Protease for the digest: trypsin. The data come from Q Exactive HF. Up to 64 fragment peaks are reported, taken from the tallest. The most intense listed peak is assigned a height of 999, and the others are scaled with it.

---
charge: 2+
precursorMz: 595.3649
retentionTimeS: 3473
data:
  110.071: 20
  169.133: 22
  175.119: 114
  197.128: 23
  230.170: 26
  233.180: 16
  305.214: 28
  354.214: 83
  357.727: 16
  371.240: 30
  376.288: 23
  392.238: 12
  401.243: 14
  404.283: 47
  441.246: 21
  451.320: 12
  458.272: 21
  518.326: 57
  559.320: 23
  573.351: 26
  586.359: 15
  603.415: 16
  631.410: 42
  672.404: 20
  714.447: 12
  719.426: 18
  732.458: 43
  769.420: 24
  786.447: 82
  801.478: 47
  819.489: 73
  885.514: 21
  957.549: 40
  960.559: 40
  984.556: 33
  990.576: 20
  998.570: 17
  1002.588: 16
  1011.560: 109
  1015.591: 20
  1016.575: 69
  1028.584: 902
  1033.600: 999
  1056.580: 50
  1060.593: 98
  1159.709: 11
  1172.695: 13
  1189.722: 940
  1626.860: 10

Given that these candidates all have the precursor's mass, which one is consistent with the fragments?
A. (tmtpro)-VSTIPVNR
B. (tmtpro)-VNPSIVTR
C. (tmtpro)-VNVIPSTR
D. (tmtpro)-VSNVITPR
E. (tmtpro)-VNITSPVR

(tmtpro)-VNITSPVR, choice E.

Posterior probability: 99%
Annotation: 175.119 = y1, 305.214 = intact tag, 354.214 = y3-NH3, 371.240 = y3, 376.288 = a1, 404.283 = b1, 441.246 = y4-NH3, 458.272 = y4, 518.326 = b2, 559.320 = y5, 586.359 = precursor-H2O++, 603.415 = a3, 631.410 = b3, 672.404 = y6, 714.447 = b4-H2O, 732.458 = b4, 769.420 = y7-NH3, 786.447 = y7, 801.478 = b5-H2O, 819.489 = b5, 1189.722 = precursor